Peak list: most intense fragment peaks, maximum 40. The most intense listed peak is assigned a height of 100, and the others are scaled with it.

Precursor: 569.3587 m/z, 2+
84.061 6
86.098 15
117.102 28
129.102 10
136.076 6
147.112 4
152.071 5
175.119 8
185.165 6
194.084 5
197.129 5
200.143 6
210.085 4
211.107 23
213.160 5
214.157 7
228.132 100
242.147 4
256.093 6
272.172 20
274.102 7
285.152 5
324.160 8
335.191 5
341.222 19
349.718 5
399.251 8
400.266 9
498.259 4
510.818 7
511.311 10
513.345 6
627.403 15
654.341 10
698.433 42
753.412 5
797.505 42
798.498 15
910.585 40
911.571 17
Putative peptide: VQIVANLKPR
Posterior probability: 99%
Calculated monoisotopic mass: 1136.7030 Da
Bond coverage: 8 of 9
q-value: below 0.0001
Protein: Methionine--tRNA ligase (metG, P67580)
Residues: 619-628
Stretches of unproven order: V1-Q2
Peaks accounted for: 86.098 immonium L/I, 175.119 y1, 185.165 internal IV-CO, 200.143 a2, 211.107 b2-NH3, 213.160 internal IV, 228.132 b2, 272.172 y2, 341.222 b3, 349.718 y6^2, 399.251 y7^2, 400.266 y3, 511.311 y9-NH3^2, 513.345 y4, 627.403 y5, 698.433 y6, 797.505 y7, 910.585 y8

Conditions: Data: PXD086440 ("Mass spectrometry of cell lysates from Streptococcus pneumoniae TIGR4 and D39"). Species listed for the study: Streptococcus pneumoniae TIGR4 and Streptococcus pneumoniae D39. The sample: strain: TIGR4; genotype: wild type; material: cell lysate; extract: size-exclusion fractions 4-5, >10 kDa, SDS-PAGE band. Protein digestion was performed with trypsin. Spectra were acquired on Q Exactive HF.